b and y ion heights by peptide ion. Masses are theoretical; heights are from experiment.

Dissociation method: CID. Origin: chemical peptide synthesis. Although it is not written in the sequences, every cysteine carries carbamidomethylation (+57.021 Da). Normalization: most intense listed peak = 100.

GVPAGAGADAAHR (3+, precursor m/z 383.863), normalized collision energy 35
157.097 : 9.36 [b2]
175.119 : 0.31 [y1]
254.150 : 0.21 [b3]
285.143 : 0.08 [y5^2+]
312.178 : 0.02 [y2]
320.662 : 0.27 [y6^2+]
325.187 : 0.72 [b4]
349.172 : 0.34 [y7^2+]
413.202 : 1.47 [y9^2+]
448.720 : 1.60 [y10^2+]
453.246 : 0.36 [b6]
454.252 : 0.18 [y4]
488.236 : 0.22 [b12^2+]
497.247 : 100.00 [y11^2+]
510.267 : 0.13 [b7]
569.279 : 0.07 [y5]
640.316 : 0.02 [y6]
696.331 : 0.04 [b9]
697.338 : 0.02 [y7]

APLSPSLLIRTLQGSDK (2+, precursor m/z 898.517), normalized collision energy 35
262.140 : 1.14 [y2]
282.181 : 3.27 [b3]
349.172 : 4.31 [y3]
369.213 : 9.78 [b4]
406.193 : 19.54 [y4]
466.266 : 3.25 [b5]
509.288 : 1.48 [y9^2+]
534.252 : 8.99 [y5]
553.298 : 4.03 [b6]
575.353 : 1.89 [b11^2+]
622.372 : 2.22 [y11^2+]
647.336 : 9.61 [y6]
666.382 : 7.93 [b7]
714.414 : 77.05 [y13^2+]
724.435 : 2.91 [b14^2+]
748.384 : 20.50 [y7]
757.930 : 100.00 [y14^2+]
779.466 : 8.62 [b8]
814.473 : 29.03 [y15^2+]
825.465 : 71.68 [b16^2+]
862.999 : 36.18 [y16^2+]
892.550 : 0.55 [b9]
904.485 : 10.22 [y8]
1017.569 : 23.11 [y9]
1048.651 : 12.19 [b10]
1130.653 : 24.62 [y10]
1149.699 : 8.09 [b11]
1243.737 : 7.56 [y11]
1262.783 : 26.90 [b12]
1330.769 : 7.79 [y12]
1390.842 : 34.03 [b13]
1427.822 : 68.02 [y13]
1447.863 : 5.77 [b14]
1514.854 : 15.75 [y14]
1534.895 : 6.26 [b15]
1627.938 : 7.72 [y15]
1649.922 : 16.61 [b16]

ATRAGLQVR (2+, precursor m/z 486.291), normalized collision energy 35
173.092 : 6.77 [b2]
175.119 : 48.24 [y1]
229.130 : 1.73 [b5^2+]
258.169 : 4.05 [y4^2+]
274.187 : 9.80 [y2]
322.198 : 2.59 [y6^2+]
329.193 : 25.42 [b3]
349.701 : 7.93 [b7^2+]
399.235 : 6.80 [b8^2+]
400.230 : 28.44 [b4]
400.248 : 28.44 [y7^2+]
402.246 : 14.42 [y3]
450.772 : 12.25 [y8^2+]
457.252 : 16.58 [b5]
515.330 : 11.04 [y4]
570.336 : 20.56 [b6]
572.352 : 53.81 [y5]
643.389 : 100.00 [y6]
698.394 : 53.81 [b7]
797.463 : 51.22 [b8]
799.490 : 1.41 [y7]

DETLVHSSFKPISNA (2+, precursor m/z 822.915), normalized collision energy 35
245.077 : 2.45 [b2]
291.130 : 4.28 [y3]
346.124 : 9.28 [b3]
404.214 : 1.33 [y4]
432.235 : 0.80 [y8^2+]
435.204 : 0.09 [b8^2+]
459.209 : 12.55 [b4]
475.751 : 0.54 [y9^2+]
501.267 : 46.80 [y5]
508.738 : 0.43 [b9^2+]
544.280 : 18.15 [y10^2+]
558.277 : 12.85 [b5]
593.814 : 7.24 [y11^2+]
621.312 : 2.41 [b11^2+]
629.362 : 20.59 [y6]
650.356 : 8.61 [y12^2+]
677.854 : 16.55 [b12^2+]
695.336 : 38.11 [b6]
700.880 : 24.76 [y13^2+]
721.370 : 5.31 [b13^2+]
765.402 : 34.74 [y14^2+]
776.430 : 14.01 [y7]
778.391 : 29.79 [b14^2+]
782.368 : 23.86 [b7]
863.462 : 25.61 [y8]
869.400 : 11.07 [b8]
950.494 : 55.42 [y9]
1016.468 : 30.18 [b9]
1087.553 : 100.00 [y10]
1144.563 : 59.91 [b10]
1186.621 : 19.73 [y11]
1241.616 : 2.01 [b11]
1299.706 : 2.88 [y12]
1354.700 : 15.37 [b12]
1400.753 : 1.46 [y13]
1441.732 : 2.73 [b13]

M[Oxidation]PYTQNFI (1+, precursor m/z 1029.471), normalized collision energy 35
393.213 : 5.17 [y3]
408.159 : 11.36 [b3]
509.206 : 9.00 [b4]
521.272 : 11.02 [y4]
622.320 : 33.47 [y5]
637.265 : 35.25 [b5]
751.308 : 46.88 [b6]
785.383 : 17.64 [y6]
882.436 : 12.95 [y7]
898.376 : 100.00 [b7]

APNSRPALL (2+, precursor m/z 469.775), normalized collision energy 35
132.102 : 0.16 [y1]
169.097 : 6.75 [b2]
245.186 : 6.59 [y2]
263.640 : 0.23 [b5^2+]
283.140 : 1.44 [b3]
285.192 : 0.04 [y5^2+]
312.167 : 1.75 [b6^2+]
316.223 : 0.32 [y3]
328.708 : 0.05 [y6^2+]
347.685 : 3.24 [b7^2+]
370.172 : 1.91 [b4]
404.227 : 82.37 [b8^2+]
413.276 : 28.64 [y4]
434.256 : 100.00 [y8^2+]
526.273 : 34.30 [b5]
569.377 : 5.29 [y5]
623.326 : 1.84 [b6]
656.409 : 12.77 [y6]
694.363 : 9.90 [b7]
770.452 : 29.98 [y7]
807.447 : 15.55 [b8]
867.505 : 1.39 [y8]

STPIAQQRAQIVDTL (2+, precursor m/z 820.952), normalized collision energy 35
233.150 : 0.94 [y2]
286.140 : 0.66 [b3]
348.177 : 5.20 [y3]
399.224 : 2.74 [b4]
447.245 : 11.90 [y4]
458.267 : 0.28 [y8^2+]
470.261 : 2.54 [b5]
477.262 : 0.36 [b9^2+]
522.296 : 0.35 [y9^2+]
541.291 : 7.36 [b10^2+]
560.329 : 11.46 [y5]
586.325 : 0.52 [y10^2+]
597.833 : 16.06 [b11^2+]
598.320 : 20.10 [b6]
621.844 : 0.90 [y11^2+]
647.367 : 55.13 [b12^2+]
678.386 : 3.98 [y12^2+]
688.388 : 8.81 [y6]
704.881 : 16.53 [b13^2+]
726.912 : 100.00 [y13^2+]
755.405 : 71.48 [b14^2+]
759.425 : 4.36 [y7]
777.436 : 2.28 [y14^2+]
882.479 : 9.80 [b8]
915.526 : 8.81 [y8]
953.516 : 16.31 [b9]
1043.584 : 8.71 [y9]
1081.575 : 31.25 [b10]
1171.643 : 7.60 [y10]
1194.659 : 49.29 [b11]
1242.680 : 9.08 [y11]
1293.727 : 28.25 [b12]
1355.764 : 0.44 [y12]
1408.754 : 2.84 [b13]
1452.817 : 0.92 [y13]
1509.802 : 0.04 [b14]

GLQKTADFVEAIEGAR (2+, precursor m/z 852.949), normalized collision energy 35
246.156 : 0.40 [y2]
299.171 : 7.57 [b3]
303.178 : 7.84 [y3]
427.266 : 6.92 [b4]
431.227 : 0.58 [b8^2+]
432.220 : 11.07 [y4]
496.264 : 0.34 [y9^2+]
528.314 : 12.92 [b5]
545.282 : 12.47 [b10^2+]
545.304 : 12.47 [y5]
553.777 : 0.90 [y10^2+]
580.801 : 0.90 [b11^2+]
589.296 : 0.51 [y11^2+]
599.351 : 11.89 [b6]
616.341 : 25.17 [y6]
637.343 : 0.84 [b12^2+]
701.864 : 0.49 [b13^2+]
703.867 : 46.63 [y13^2+]
714.378 : 43.51 [b7]
730.375 : 1.71 [b14^2+]
745.384 : 37.45 [y7]
765.894 : 1.70 [b15^2+]
767.897 : 18.42 [y14^2+]
844.452 : 62.26 [y8]
861.446 : 4.78 [b8]
960.515 : 13.07 [b9]
991.521 : 82.91 [y9]
1089.557 : 12.17 [b10]
1106.548 : 46.83 [y10]
1160.595 : 6.69 [b11]
1177.585 : 70.90 [y11]
1273.679 : 10.41 [b12]
1278.632 : 100.00 [y12]
1402.721 : 8.78 [b13]
1406.727 : 15.52 [y13]
1459.743 : 0.84 [b14]
1530.780 : 2.81 [b15]
1534.786 : 0.50 [y14]

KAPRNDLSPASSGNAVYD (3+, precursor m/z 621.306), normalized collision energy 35
200.139 : 0.01 [b2]
227.150 : 0.01 [b4^2+]
284.172 : 0.02 [b5^2+]
297.108 : 13.23 [y2]
297.192 : 13.23 [b3]
341.685 : 0.30 [b6^2+]
396.177 : 0.61 [y3]
398.227 : 0.40 [b7^2+]
441.743 : 1.49 [b8^2+]
453.293 : 0.01 [b4]
467.214 : 0.15 [y4]
525.788 : 0.87 [b10^2+]
569.304 : 0.67 [b11^2+]
581.257 : 0.05 [y5]
612.820 : 0.28 [b12^2+]
638.278 : 0.18 [y6]
641.331 : 0.21 [b13^2+]
682.363 : 0.07 [b6]
698.352 : 1.13 [b14^2+]
725.310 : 0.61 [y7]
733.871 : 10.20 [b15^2+]
783.363 : 100.00 [y15^2+]
783.405 : 100.00 [b16^2+]
795.447 : 0.18 [b7]
812.342 : 0.33 [y8]
831.890 : 0.10 [y16^2+]
864.937 : 12.33 [b17^2+]
867.408 : 0.36 [y17^2+]
882.479 : 0.12 [b8]
883.379 : 0.07 [y9]
979.532 : 0.03 [b9]
980.432 : 0.44 [y10]
1050.569 : 0.01 [b10]
1067.464 : 0.08 [y11]
1180.548 : 0.06 [y12]
1409.618 : 0.01 [y14]